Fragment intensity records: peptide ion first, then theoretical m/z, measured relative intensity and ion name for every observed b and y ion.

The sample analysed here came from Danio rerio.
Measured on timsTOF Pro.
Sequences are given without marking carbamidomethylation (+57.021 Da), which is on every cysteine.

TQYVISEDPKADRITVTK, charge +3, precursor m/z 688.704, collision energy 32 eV
230.114, 60% "b2+"
347.229, 44% "y3+"
393.177, 34% "b3+"
448.277, 24% "y4+"
492.245, 21% "b4+"
564.840, 100% "y10++"
686.875, 50% "y12++"
717.462, 22% "y6+"
730.391, 28% "y13++"
786.933, 59% "y14++"
836.467, 36% "y15++"
917.999, 57% "y16++"
936.431, 29% "b8+"

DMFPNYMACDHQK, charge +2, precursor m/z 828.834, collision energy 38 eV
247.075, 61% "b2+"
275.171, 97% "y2+"
394.143, 32% "b3+"
412.230, 53% "y3+"
491.196, 50% "b4+"
527.257, 42% "y4+"
605.239, 100% "b5+"
687.288, 85% "y5+"
758.325, 80% "y6+"
768.302, 52% "b6+"
889.365, 56% "y7+"
899.343, 20% "b7+"
970.380, 15% "b8+"
1052.429, 38% "y8+"
1166.472, 61% "y9+"
1263.525, 41% "y10+"
1382.496, 15% "b11+"

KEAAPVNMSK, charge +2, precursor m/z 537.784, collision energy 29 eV
234.145, 11% "y2+"
258.145, 4% "b2+"
329.182, 9% "b3+"
365.185, 29% "y3+"
400.219, 39% "b4+"
479.228, 44% "y4+"
497.272, 18% "b5+"
578.297, 16% "y5+"
596.340, 20% "b6+"
675.349, 100% "y6+"
710.383, 25% "b7+"
746.387, 37% "y7+"
817.424, 72% "y8+"
841.424, 12% "b8+"
928.456, 31% "b9+"
946.466, 43% "y9+"

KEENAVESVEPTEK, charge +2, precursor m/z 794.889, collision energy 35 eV
258.145, 42% "b2+"
377.203, 39% "y3+"
387.187, 36% "b3+"
474.256, 100% "y4+"
501.230, 20% "b4+"
572.267, 28% "b5+"
603.298, 25% "y5+"
671.336, 69% "b6+"
702.367, 18% "y6+"
789.399, 49% "y7+"
800.378, 26% "b7+"
887.411, 12% "b8+"
918.441, 27% "y8+"
986.479, 22% "b9+"
1017.510, 23% "y9+"
1088.547, 6% "y10+"
1115.521, 32% "b10+"
1202.590, 39% "y11+"
1442.665, 17% "b13+"